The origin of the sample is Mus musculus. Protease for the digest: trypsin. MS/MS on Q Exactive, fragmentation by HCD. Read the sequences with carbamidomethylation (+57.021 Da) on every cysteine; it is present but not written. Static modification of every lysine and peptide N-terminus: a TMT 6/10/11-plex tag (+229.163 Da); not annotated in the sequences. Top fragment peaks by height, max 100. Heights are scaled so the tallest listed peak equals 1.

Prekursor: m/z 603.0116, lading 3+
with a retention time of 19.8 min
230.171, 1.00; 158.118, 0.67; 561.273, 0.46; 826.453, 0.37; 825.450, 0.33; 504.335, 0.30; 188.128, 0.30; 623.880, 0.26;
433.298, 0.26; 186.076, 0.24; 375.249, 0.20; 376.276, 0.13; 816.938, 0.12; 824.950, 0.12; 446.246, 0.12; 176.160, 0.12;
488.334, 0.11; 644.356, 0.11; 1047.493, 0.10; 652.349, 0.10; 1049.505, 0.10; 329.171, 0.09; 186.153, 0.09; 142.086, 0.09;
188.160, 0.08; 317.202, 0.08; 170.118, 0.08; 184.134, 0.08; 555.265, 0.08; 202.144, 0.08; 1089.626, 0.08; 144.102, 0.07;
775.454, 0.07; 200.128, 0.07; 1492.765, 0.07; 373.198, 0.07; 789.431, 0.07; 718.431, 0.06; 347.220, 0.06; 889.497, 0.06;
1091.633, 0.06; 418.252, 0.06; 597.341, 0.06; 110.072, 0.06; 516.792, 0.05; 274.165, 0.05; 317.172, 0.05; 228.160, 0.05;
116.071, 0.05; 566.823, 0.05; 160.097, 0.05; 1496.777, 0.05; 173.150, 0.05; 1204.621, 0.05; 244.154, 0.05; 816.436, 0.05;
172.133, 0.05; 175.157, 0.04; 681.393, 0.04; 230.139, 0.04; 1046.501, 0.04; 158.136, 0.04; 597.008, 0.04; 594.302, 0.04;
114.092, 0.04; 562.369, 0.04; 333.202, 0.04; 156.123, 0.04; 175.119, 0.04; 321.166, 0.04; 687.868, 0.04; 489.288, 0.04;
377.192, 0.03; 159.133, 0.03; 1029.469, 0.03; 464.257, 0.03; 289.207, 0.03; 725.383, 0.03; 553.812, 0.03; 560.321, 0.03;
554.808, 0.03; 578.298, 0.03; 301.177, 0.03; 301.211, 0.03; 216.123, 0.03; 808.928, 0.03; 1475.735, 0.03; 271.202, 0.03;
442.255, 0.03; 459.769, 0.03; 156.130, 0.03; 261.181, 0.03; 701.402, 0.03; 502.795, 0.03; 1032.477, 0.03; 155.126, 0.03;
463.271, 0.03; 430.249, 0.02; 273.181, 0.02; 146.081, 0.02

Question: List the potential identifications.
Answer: SEDKNGDVAGK (0.99)

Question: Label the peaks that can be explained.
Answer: 376.276: y1+ +K, 433.298: y2+ +G, 504.335: y3+ +A, 718.431: y5+ +DV, 775.454: y6+ +G, 889.497: y7+ +N, 623.880: y8++ +K, 681.393: y9++ +D, 317.202: b1+ +S, 446.246: b2+ +E, 561.273: b3+ +D, 459.769: b4++ +K, 516.792: b5++ +N, 1204.621: b7+ +GD, 652.349: b8++ +V, 687.868: b9++ +A, 701.402: y5-NH3+, 594.302: b7-NH3++, 289.207: a1+, 418.252: a2+, 597.008: p-H2O+++, 597.341: p-NH3+++, 644.356: int DKNG, 230.171: cleaved tag

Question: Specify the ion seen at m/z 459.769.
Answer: That peak, m/z 459.769, is b4++: the first 4 residues (SEDK), charge 2+.

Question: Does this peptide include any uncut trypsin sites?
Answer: Yes; the enzyme missed 1, after K4.